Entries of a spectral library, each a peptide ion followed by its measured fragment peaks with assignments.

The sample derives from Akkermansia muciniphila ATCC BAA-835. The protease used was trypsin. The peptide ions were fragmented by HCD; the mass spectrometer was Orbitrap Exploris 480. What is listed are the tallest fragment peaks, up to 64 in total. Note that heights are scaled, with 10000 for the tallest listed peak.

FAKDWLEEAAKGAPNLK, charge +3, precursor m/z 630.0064
110.071;1055
120.081;3811 Imm-F
129.102;7905 y(1)-H2O
130.086;794 y(1)-NH3
136.076;1203
147.113;1476 y(1)
159.113;10000
175.119;897
185.165;3015
187.108;6543
191.118;1726 a(2)
200.139;1864
213.160;1511
219.113;992 b(2)
286.176;3013
302.114;889
323.145;739
327.204;857
364.231;821 y(7)++
435.264;850 y(9)++
462.236;1125 b(4)
471.293;2097 y(4)
476.284;925
486.208;697
499.787;1089 y(10)++
551.627;804
557.301;3174 y(15)+++
564.305;961 y(11)++
570.807;2083
580.978;1581 y(16)+++
585.280;1486
599.356;3499 y(6)
605.327;1082
620.846;1523 y(12)++
624.328;731 precursor-NH3+++
644.317;2014
663.343;1688
670.364;878
698.359;2003
703.023;731
713.890;2107 y(13)++
727.446;1255 y(7)
744.879;5054
761.391;788 b(6)
762.403;826 y(14)-H2O++
771.402;5063 y(14)++
791.392;4573
798.480;1594 y(8)
801.418;4348
818.355;1069
819.358;1581
835.448;2913 y(15)++
850.952;4214
869.517;1025 y(9)
870.974;975 y(16)++
904.474;6738
932.446;857
998.567;755 y(10)
1003.544;3423
1017.444;768
1045.488;818
1046.494;2240
1127.595;1210 y(11)
1140.604;1768
Conf.: 99%

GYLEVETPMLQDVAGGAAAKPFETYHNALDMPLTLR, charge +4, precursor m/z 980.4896
110.071;521 Imm-H
129.102;1331
136.076;1357 Imm-Y
175.119;692 y(1)
193.097;2130 a(2)
215.139;502 int. LT
221.092;2498 b(2)
229.095;702
243.134;2520 int. LE
289.155;542
334.177;2871 b(3)
342.195;841
350.135;513
435.225;1011 a(4)
463.219;2585 b(4)
470.243;852 int. PMLQ
534.295;721 a(5)
562.289;930 b(5)
585.270;1376 int. PMLQD
599.390;770 y(5)
640.842;668 y(11)++
684.337;580 int. PMLQDV
691.329;559 b(6)
730.430;2427 y(6)
755.373;520
792.381;823 b(7)
845.456;634 y(7)
929.119;524
940.167;564
940.486;1172
958.534;688 y(8)
959.486;1974 y(16)++
967.177;560 y(27)+++
969.980;511
1023.529;625 y(17)++
1029.560;1107 y(9)
1037.555;831
1037.856;864
1043.192;4236 y(29)+++
1043.523;10000 y(29)+++ 13C
1059.553;699
1076.875;1503 y(30)+++
1077.205;3560 y(30)+++ 13C
1094.560;712 y(19)++
1114.215;837
1119.884;766 y(31)+++
1130.577;517
1143.618;1017 y(10)
1153.239;994
1158.602;682 y(21)++
1159.572;547
1163.950;490
1164.256;604
1164.607;525
1187.108;2448 y(22)++
1222.614;2820 y(23)++
1272.163;851 y(24)++
1280.681;607 y(11)
1329.665;1287 y(25)++
1330.163;2313 y(25)++ 13C
1385.187;526 y(26)-NH3++
1393.690;1147 y(26)++
1450.234;537 y(27)++
1564.778;871
Conf.: 99%

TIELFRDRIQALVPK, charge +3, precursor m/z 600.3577
101.071;258 Imm-Q
101.108;201 Imm-K
102.055;239 Imm-E
104.053;301
110.071;506
120.081;569 Imm-F
129.102;2328 y(1)-H2O
130.086;334 y(1)-NH3
136.076;474
147.113;1010 y(1)
159.092;242
169.134;222
175.120;450
183.149;257
187.144;990 a(2)
188.071;200
197.129;210 b(2)-H2O
215.139;460 b(2)
226.155;1382 y(2)-H2O
233.128;536
238.119;289
244.166;4529 y(2)
261.124;197
460.253;350
478.267;184
500.252;291
559.288;185
591.810;207
595.362;383
628.342;200 b(10)-NH3++
636.857;197 b(10)++
646.334;228
658.380;530
671.889;184
672.378;1404 b(11)++
681.438;187
708.444;498
714.922;1530
720.916;259
724.854;237
728.434;440
728.918;5752 b(12)++
756.439;369
764.455;5449
769.430;192
774.414;233
778.452;10000 b(13)++
784.452;341 y(13)-NH3++
789.383;289
792.961;306 y(13)++
793.479;309
826.420;223
832.395;401
835.489;251
835.985;1240
845.440;199
845.930;202
850.408;443
852.497;213
875.470;336 b(7)
939.496;358
950.554;199
955.523;207
996.517;180
Conf.: 99%

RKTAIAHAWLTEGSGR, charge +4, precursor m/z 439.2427
102.055;2273 Imm-E
110.071;1790 Imm-H
129.102;564
130.065;1100
158.092;524 y(1)-NH3
159.092;1991 Imm-W
160.091;433 y(3)++
175.119;1100 y(1)
203.102;539 int. TE-CO
209.104;718 int. AH
213.099;734
215.113;355 y(2)-NH3
217.133;446
231.097;381 int. TE
232.140;1326 y(2)
235.112;356
258.124;391 int. AW
271.693;1132
307.209;369
319.172;1256 y(3)
336.536;1321
345.866;2076 b(9)+++
359.164;404 y(4)-NH3
374.227;387
375.740;1694
376.194;8896 y(4)
389.738;3157 b(7)++
401.906;345
411.258;1938
411.570;345
416.248;399 b(8)-H2O++
417.242;749 b(11)+++
421.244;345
425.257;10000 b(8)++
430.730;359
434.989;380 precursor-NH3++++
444.921;558
453.768;844
454.258;405
457.286;369 b(4)
487.226;1965 y(5)-H2O
488.221;359
496.304;926
503.743;416
504.299;3064
505.235;5796 y(5)
510.301;534
515.252;493
518.297;5903 b(9)++
560.837;527
561.344;596
574.839;2754 b(10)++
588.270;403 y(6)-H2O
603.348;392
606.285;3054 y(6)
616.359;2286 b(11)-H2O++
625.358;437 b(11)++
625.857;489 b(11)++ 13C
633.330;636
641.408;822 b(6)
719.373;583 y(7)
778.464;450 b(7)
780.390;673
849.508;598 b(8)
Conf.: 99%